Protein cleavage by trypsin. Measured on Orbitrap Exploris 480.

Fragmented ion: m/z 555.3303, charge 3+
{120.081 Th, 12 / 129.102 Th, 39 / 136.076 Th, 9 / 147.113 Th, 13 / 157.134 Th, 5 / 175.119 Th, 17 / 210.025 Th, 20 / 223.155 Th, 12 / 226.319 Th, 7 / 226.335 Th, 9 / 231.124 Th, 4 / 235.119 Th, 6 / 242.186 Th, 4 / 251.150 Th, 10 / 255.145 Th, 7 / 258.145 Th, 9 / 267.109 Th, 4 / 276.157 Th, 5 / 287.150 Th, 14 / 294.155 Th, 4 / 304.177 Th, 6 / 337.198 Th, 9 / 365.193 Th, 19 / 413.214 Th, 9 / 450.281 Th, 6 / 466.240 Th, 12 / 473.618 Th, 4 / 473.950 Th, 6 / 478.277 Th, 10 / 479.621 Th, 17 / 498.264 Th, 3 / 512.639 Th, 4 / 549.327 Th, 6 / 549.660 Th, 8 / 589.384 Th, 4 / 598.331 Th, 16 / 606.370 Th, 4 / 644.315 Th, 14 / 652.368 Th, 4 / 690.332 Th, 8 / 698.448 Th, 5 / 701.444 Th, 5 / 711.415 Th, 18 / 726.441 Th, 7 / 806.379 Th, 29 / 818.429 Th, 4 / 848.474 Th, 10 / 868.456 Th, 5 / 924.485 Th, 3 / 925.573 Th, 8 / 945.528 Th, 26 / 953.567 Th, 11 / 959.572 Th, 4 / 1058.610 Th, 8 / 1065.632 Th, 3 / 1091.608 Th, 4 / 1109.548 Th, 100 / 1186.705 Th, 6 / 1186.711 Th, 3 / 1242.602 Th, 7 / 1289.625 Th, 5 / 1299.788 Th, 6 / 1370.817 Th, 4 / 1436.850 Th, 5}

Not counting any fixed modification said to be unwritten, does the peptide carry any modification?
No.

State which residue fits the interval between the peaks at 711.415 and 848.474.
With a residue mass of 137.059, histidine (H) matches the gap of 137.059.

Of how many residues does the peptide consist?
Residue count: 15.

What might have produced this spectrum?
AGVHIKLPHLGKHEK, secure, 99%

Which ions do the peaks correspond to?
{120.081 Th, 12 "?" / 129.102 Th, 39 "y1-H2O" / 136.076 Th, 9 "?" / 147.113 Th, 13 "y1" / 157.134 Th, 5 "?" / 175.119 Th, 17 "?" / 210.025 Th, 20 "?" / 223.155 Th, 12 "?" / 226.319 Th, 7 "?" / 226.335 Th, 9 "?" / 231.124 Th, 4 "?" / 235.119 Th, 6 "?" / 242.186 Th, 4 "?" / 251.150 Th, 10 "?" / 255.145 Th, 7 "?" / 258.145 Th, 9 "y2-H2O" / 267.109 Th, 4 "?" / 276.157 Th, 5 "y2" / 287.150 Th, 14 "?" / 294.155 Th, 4 "int(GVH)" / 304.177 Th, 6 "?" / 337.198 Th, 9 "a4" / 365.193 Th, 19 "b4" / 413.214 Th, 9 "y3" / 450.281 Th, 6 "a5" / 466.240 Th, 12 "?" / 473.618 Th, 4 "?" / 473.950 Th, 6 "?" / 478.277 Th, 10 "b5" / 479.621 Th, 17 "y12^3" / 498.264 Th, 3 "?" / 512.639 Th, 4 "?" / 549.327 Th, 6 "precursor-H2O^3" / 549.660 Th, 8 "precursor-NH3^3" / 589.384 Th, 4 "?" / 598.331 Th, 16 "y5" / 606.370 Th, 4 "b6" / 644.315 Th, 14 "?" / 652.368 Th, 4 "?" / 690.332 Th, 8 "?" / 698.448 Th, 5 "?" / 701.444 Th, 5 "b7-H2O" / 711.415 Th, 18 "y6" / 726.441 Th, 7 "?" / 806.379 Th, 29 "?" / 818.429 Th, 4 "?" / 848.474 Th, 10 "y7" / 868.456 Th, 5 "?" / 924.485 Th, 3 "?" / 925.573 Th, 8 "a9" / 945.528 Th, 26 "y8" / 953.567 Th, 11 "b9" / 959.572 Th, 4 "?" / 1058.610 Th, 8 "y9" / 1065.632 Th, 3 "?" / 1091.608 Th, 4 "?" / 1109.548 Th, 100 "?" / 1186.705 Th, 6 "y10" / 1186.711 Th, 3 "?" / 1242.602 Th, 7 "?" / 1289.625 Th, 5 "?" / 1299.788 Th, 6 "y11" / 1370.817 Th, 4 "b13-H2O" / 1436.850 Th, 5 "y12"}